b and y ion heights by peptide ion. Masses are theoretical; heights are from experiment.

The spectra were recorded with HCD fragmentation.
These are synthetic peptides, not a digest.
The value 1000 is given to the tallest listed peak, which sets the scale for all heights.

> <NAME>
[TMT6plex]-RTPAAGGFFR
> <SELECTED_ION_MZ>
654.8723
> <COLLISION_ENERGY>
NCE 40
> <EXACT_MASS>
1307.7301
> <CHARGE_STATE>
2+
175.1190[1000] y1
322.1874[80] y2
363.7266[20] b5 2+
386.2713[310] b1
392.2374[40] b6 2+
420.7481[170] b7 2+
487.3190[20] b2
494.2823[100] b8 2+
526.2772[50] y4
567.8165[130] b9 2+
583.2987[80] y5
725.3729[50] y7
726.4460[20] b5
783.4675[30] b6
822.4257[590] y8
840.4889[180] b7
923.4734[320] y9
987.5573[140] b8

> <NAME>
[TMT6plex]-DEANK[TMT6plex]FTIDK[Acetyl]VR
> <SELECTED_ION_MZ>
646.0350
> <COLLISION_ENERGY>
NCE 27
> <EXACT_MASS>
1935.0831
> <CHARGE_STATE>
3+
175.1190[380] y1
274.1874[30] y2
345.1971[240] b1
444.2929[1000] y3
474.2397[120] b2
508.7925[260] b5 2+
545.2769[30] b3
559.3198[50] y4
582.3267[290] b6 2+
632.8505[80] b7 2+
639.3926[40] y8 2+
659.3198[20] b4
672.4039[30] y5
689.3926[110] b8 2+
696.4141[30] y9 2+
731.9326[180] y10 2+
746.9060[800] b9 2+
773.4516[30] y6
796.4539[140] y11 2+
831.9588[180] b10 2+
881.4930[230] b11 2+
920.5200[40] y7

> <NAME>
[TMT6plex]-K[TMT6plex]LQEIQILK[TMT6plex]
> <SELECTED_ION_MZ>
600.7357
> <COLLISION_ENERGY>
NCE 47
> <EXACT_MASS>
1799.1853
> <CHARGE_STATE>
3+
294.2177[250] b1 2+
350.7597[240] b2 2+
376.2757[710] y1
414.7890[620] b3 2+
479.3103[1000] b4 2+
489.3598[590] y2
535.8524[250] b5 2+
587.4281[220] b1
599.8817[280] b6 2+
602.4438[230] y3
700.5121[70] b2
730.5024[130] y4
828.5707[110] b3
843.5865[70] y5
957.6133[210] b4
1070.6974[60] b5
1198.7560[50] b6
1213.7717[20] y8

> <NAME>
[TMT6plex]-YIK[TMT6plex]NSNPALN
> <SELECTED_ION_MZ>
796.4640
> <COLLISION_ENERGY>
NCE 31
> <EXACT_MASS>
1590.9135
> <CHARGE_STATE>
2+
133.0608[10] y1
246.1448[30] y2
393.2336[50] b1
414.2347[90] y4
506.3176[30] b2
532.8289[50] b5 2+
589.8503[520] b6 2+
638.3767[140] b7 2+
673.8953[1000] b8 2+
730.4373[610] b9 2+
863.5755[20] b3
977.6184[30] b4
1064.6505[40] b5
1086.6105[30] y8
1178.6934[240] b6
1199.6946[30] y9
1346.7832[30] b8

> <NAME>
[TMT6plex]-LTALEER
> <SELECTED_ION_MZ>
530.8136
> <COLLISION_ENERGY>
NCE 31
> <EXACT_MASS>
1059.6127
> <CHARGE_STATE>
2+
175.1190[530] y1
304.1616[1000] y2
343.2543[170] b1
433.2041[20] y3
444.3019[80] b2
515.3391[250] b3
546.2882[30] y4
617.3253[60] y5
628.4232[350] b4
718.3730[220] y6
757.4657[930] b5
886.5083[340] b6

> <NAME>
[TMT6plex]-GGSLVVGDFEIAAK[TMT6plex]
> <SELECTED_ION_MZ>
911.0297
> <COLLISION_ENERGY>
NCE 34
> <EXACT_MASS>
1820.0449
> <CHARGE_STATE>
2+
287.1917[110] b1
344.2131[110] b2
376.2757[700] y1
431.2452[330] b3
447.3128[580] y2
518.3500[570] y3
544.3292[660] b4
631.4340[300] y4
643.3976[1000] b5
742.4661[570] b6
760.4766[110] y5
799.4875[110] b7
907.5450[470] y6
914.5145[600] b8
1022.5720[90] y7
1061.5829[100] b9
1079.5934[440] y8
1178.6619[320] y9
1190.6255[290] b10
1277.7302[120] y10
1303.7096[160] b11
1374.7467[130] b12
1390.8143[40] y11
1445.7838[80] b13
1477.8463[20] y12
1534.8678[20] y13

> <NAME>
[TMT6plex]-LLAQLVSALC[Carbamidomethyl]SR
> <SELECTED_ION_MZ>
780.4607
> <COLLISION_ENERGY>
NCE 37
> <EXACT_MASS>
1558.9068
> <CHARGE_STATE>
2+
175.1190[220] y1
262.1510[90] y2
343.2543[1000] b1
422.1816[80] y3
456.3383[660] b2
527.3754[410] b3
535.2657[70] y4
606.3028[100] y5
655.4340[620] b4
693.3348[270] y6
768.5181[460] b5
792.4033[330] y7
867.5865[260] b6
905.4873[310] y8
954.6185[160] b7
1025.6556[110] b8
1033.5459[350] y9
1104.5830[670] y10
1138.7397[90] b9
1217.6671[800] y11
1298.7704[20] b10

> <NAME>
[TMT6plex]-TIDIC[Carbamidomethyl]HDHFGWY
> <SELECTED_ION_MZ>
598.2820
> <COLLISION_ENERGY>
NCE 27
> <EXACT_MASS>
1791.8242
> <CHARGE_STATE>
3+
182.0812[230] y1
368.1605[60] y2
425.1819[10] y3
444.3019[20] b2
481.2012[20] y7 2+
485.2549[20] b6 2+
542.7684[90] b7 2+
559.3289[280] b3
561.2166[10] y8 2+
572.2504[20] y4
611.2979[290] b8 2+
617.7585[70] y9 2+
672.4130[110] b4
684.8320[220] b9 2+
709.3093[10] y5
713.3428[1000] b10 2+
806.3824[340] b11 2+
824.3362[40] y6
832.4436[70] b5
961.3951[80] y7
969.5025[20] b6
1084.5294[70] b7
1121.4258[20] y8

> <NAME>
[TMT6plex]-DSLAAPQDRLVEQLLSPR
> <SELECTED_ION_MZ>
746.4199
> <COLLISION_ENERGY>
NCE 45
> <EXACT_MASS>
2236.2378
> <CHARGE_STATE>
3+
175.1190[370] y1
272.1717[280] y2
345.1971[360] b1
359.2037[150] y3
432.2292[420] b2
472.2878[110] y4
545.3132[610] b3
585.3719[90] y5
592.3171[120] b9 2+
605.8669[150] y10 2+
616.3503[1000] b4
648.8591[50] b10 2+
663.3804[20] y11 2+
687.3875[720] b5
698.3933[70] b11 2+
713.4304[200] y6
762.9146[280] b12 2+
775.9361[40] y13 2+
784.4402[10] b6
811.4547[30] y14 2+
826.9439[240] b13 2+
842.4730[190] y7
846.9732[30] y15 2+
883.4859[50] b14 2+
903.5153[20] y16 2+
912.4988[30] b7
941.5414[190] y8
947.0312[90] y17 2+
983.5439[10] b16 2+
1027.5258[90] b8
1054.6255[180] y9
1395.7793[20] b11

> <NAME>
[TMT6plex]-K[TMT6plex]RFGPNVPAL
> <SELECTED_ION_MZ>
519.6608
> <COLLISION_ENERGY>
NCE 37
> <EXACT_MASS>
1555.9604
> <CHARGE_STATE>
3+
132.1019[80] y1
203.1390[50] y2
300.1918[220] y3
372.2682[10] b2 2+
474.3132[10] b4 2+
522.8395[20] b5 2+
579.8610[1000] b6 2+
629.3953[360] b7 2+
677.9216[70] b8 2+
713.4402[90] b9 2+

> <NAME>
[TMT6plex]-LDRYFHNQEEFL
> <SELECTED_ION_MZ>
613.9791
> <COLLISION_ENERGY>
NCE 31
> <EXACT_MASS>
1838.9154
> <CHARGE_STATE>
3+
132.1019[130] y1
279.1703[220] y2
343.2543[10] b1
458.2812[40] b2
462.7607[10] b5 2+
531.2901[140] b6 2+
588.3116[120] b7 2+
614.3823[460] b3
652.3409[170] b8 2+
716.8622[360] b9 2+
781.3835[1000] b10 2+
854.9177[140] b11 2+
924.5141[10] b5
1061.5730[10] b6

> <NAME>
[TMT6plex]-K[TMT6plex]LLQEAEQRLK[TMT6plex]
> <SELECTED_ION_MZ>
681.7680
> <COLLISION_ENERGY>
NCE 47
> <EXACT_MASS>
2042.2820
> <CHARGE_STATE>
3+
294.2177[290] b1 2+
323.2341[40] y3 2+
350.7597[230] b2 2+
376.2757[1000] y1
387.2634[280] y4 2+
407.3018[190] b3 2+
471.3311[300] b4 2+
487.3032[160] y6 2+
489.3598[570] y2
535.8524[300] b5 2+
571.3709[110] b6 2+
587.4281[580] b1
635.8922[120] b7 2+
645.4609[70] y3
699.9215[50] b8 2+
700.5121[190] b2
773.5195[180] y4
813.5963[110] b3
941.6548[160] b4
973.5992[90] y6
1070.6974[80] b5
1230.7003[80] y8
1343.7844[60] y9
1456.8685[60] y10

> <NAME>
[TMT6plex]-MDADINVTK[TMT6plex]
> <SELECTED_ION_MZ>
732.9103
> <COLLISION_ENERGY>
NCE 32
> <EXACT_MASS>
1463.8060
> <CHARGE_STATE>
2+
361.2107[250] b1
376.2757[350] y1
476.2376[740] b2
477.3234[460] y2
547.2748[150] b3
576.3918[190] y3
662.3017[1000] b4
690.4348[360] y4
775.3857[280] b5
803.5188[610] y5
889.4287[420] b6
918.5458[160] y6
988.4971[310] b7
989.5829[420] y7
1089.5448[150] b8
1104.6099[240] y8

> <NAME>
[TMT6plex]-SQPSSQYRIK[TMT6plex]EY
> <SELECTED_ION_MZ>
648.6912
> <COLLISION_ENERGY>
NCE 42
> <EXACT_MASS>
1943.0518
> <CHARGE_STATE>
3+
182.0812[50] y1
317.2022[520] b1
445.2608[1000] b2
469.2870[20] y5 2+
542.3136[30] b3
550.8187[30] y6 2+
582.3040[120] b8 2+
614.8480[20] y7 2+
629.3456[230] b4
638.8460[20] b9 2+
658.3640[40] y8 2+
668.3817[370] y3
701.8801[30] y9 2+
716.3776[230] b5
750.4064[280] y10 2+
781.4657[240] y4
814.4357[120] y11 2+
844.4362[220] b6
1007.4995[70] b7
1100.6301[20] y6
1228.6887[20] y7
1276.6847[30] b9
1315.7208[30] y8
1402.7528[40] y9
1499.8055[160] y10